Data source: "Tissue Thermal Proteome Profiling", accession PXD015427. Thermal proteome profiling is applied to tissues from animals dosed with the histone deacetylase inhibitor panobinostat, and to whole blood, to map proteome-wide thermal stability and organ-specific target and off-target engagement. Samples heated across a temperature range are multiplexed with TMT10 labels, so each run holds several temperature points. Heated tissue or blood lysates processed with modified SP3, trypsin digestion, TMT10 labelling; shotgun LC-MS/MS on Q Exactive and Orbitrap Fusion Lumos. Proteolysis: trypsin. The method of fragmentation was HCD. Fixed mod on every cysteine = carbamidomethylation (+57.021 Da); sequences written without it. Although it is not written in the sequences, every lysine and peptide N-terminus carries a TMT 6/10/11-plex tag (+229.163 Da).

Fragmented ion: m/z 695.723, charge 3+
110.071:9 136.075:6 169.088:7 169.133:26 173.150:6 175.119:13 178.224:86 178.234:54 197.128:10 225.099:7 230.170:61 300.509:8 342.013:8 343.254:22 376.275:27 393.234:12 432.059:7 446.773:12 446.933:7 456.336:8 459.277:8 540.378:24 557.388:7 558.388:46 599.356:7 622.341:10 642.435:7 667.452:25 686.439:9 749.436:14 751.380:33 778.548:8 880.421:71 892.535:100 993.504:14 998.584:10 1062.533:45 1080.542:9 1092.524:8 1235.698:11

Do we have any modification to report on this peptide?
None to report.

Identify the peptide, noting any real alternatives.
TQYEEISIPVALLSHR
Confidence in the match: near certain
Also possible: -

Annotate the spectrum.
110.071 (imm. H); 136.075 (imm. Y); 175.119 (y1); 230.170 (whole tag); 446.773 (y8^2+); 459.277 (b2); 622.341 (b3); 751.380 (b4); 880.421 (b5); 892.535 (y8); 993.504 (b6); 1062.533 (b7-H2O); 1080.542 (b7)

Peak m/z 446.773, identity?
The ion y8^2+ accounts for m/z 446.773: the last 8 residues (PVALLSHR), charge 2+.

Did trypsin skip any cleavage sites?
Count: 0.